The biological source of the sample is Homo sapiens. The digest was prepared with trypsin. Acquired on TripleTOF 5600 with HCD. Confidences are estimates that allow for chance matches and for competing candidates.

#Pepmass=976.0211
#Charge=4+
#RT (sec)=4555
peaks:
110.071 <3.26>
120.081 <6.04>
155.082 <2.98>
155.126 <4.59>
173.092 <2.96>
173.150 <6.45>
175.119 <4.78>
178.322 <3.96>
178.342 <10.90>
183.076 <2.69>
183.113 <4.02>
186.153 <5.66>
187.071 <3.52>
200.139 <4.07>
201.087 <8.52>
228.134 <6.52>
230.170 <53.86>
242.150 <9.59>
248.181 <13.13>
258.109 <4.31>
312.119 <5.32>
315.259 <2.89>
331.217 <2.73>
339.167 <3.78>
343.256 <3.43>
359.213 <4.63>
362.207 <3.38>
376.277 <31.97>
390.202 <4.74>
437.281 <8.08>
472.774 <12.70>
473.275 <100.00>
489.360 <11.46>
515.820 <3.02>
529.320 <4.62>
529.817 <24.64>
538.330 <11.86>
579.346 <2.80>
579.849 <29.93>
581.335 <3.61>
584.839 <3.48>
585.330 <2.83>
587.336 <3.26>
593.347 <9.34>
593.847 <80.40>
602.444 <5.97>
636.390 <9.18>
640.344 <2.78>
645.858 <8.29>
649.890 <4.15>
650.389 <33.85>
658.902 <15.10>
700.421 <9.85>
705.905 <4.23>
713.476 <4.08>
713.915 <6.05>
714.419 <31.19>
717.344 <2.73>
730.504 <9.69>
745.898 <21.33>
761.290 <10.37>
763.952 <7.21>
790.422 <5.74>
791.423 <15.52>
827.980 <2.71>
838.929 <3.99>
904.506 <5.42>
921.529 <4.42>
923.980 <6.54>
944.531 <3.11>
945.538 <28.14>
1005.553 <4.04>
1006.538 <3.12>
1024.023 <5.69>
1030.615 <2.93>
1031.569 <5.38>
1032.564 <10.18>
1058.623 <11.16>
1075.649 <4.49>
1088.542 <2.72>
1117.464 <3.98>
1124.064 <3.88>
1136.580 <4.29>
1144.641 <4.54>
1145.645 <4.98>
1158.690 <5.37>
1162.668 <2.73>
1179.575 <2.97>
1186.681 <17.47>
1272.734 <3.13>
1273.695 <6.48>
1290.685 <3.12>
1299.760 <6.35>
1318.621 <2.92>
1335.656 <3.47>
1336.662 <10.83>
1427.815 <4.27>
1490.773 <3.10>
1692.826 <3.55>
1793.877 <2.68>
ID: (+229.16)-EK(+229.16)NDLQLQVQAEAEGLADAEERC(+57.02)DQLIK(+229.16)
Certainty: 99%
Molecular formula: C157[13C]12H281N42[15N]3O57S
Calculated mass: 3900.0507 Da
Mass error: +1.2 ppm
Backbone bonds with an ion: 20 of 27
Protein's organism: Homo sapiens
Measured neutral mass: 3900.055 Da
Residues whose order the peaks leave open: K2-D4, A13-E14, G15-L16, A17-D18, A19-E20, C23-D24
Labelled peaks: 173.092 (int(AE-CO)); 183.076 (int(AE-H2O)); 187.071 (int(EG)); 200.139 (int(QV-CO)); 201.087 (int(AE)); 228.134 (int(QV)); 230.170 (cleaved tag); 242.150 (int(LQ)); 258.109 (int(AEG)); 331.217 (a(1)); 359.213 (b(1)); 376.277 (y(1)); 473.275 (b(4)(2+)); 489.360 (y(2)); 529.817 (b(5)(2+)); 581.335 (y(7)(2+)); 584.839 (b(6)-H2O(2+)); 585.330 (b(6)-NH3(2+)); 587.336 (int(K(+229.16)ND)); 593.847 (b(6)(2+)); 602.444 (y(3)); 645.858 (y(8)(2+)); 650.389 (b(7)(2+)); 700.421 (int(K(+229.16)NDL)); 705.905 (b(8)-NH3(2+)); 713.476 (y(4)-NH3); 714.419 (b(8)(2+)); 730.504 (y(4)); 745.898 (y(10)(2+)); 763.952 (b(9)(2+)); 827.980 (b(10)(2+)); 838.929 (y(12)(2+)); 923.980 (y(14)(2+)); 945.538 (b(4)); 1005.553 (y(6)); 1024.023 (y(16)(2+)); 1058.623 (b(5)); 1088.542 (y(17)(2+)); 1124.064 (y(18)(2+)); 1144.641 (y(7)-NH3); 1145.645 (y(7)-NH3 isotope); 1158.690 (a(6)); 1179.575 (y(19)-NH3(2+)); 1186.681 (b(6)); 1299.760 (b(7)); 1427.815 (b(8)); 1490.773 (y(10))